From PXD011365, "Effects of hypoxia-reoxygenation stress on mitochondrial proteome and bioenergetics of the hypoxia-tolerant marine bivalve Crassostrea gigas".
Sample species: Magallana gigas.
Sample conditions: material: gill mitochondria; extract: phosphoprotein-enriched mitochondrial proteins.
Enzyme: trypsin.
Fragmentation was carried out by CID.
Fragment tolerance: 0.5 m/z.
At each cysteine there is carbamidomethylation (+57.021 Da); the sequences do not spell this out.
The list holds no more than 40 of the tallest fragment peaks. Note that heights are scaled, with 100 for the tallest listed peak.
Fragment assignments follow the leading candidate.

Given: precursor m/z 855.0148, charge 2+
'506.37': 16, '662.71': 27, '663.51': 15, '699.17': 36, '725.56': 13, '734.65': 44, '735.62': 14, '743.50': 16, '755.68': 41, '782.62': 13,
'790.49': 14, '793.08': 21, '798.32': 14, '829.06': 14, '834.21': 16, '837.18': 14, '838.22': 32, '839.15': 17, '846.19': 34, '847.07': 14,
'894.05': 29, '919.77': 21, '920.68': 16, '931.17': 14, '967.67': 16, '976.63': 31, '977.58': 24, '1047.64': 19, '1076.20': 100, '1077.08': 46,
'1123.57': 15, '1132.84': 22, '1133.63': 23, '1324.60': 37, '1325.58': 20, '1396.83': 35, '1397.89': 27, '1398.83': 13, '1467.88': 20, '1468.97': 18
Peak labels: 699.17 (y12++), 734.65 (y13++), 743.50 (y6), 846.19 (parent-H2O++), 1396.83 (y12), 1397.89 (y12 iso1), 1467.88 (y13), 1468.97 (y13 iso1)
Proposed sequence: LKAPTENVLEIQLIK [90%]
Modifications: none | Calculated mass: 1708.0135 Da | Error: +0.9 ppm | Matched intensity: 24% | Cleavages seen: 3 of 14 | Measured neutral mass: 1708.015 Da | Order taken from the database: L1-K2, P4-L9, E10-K15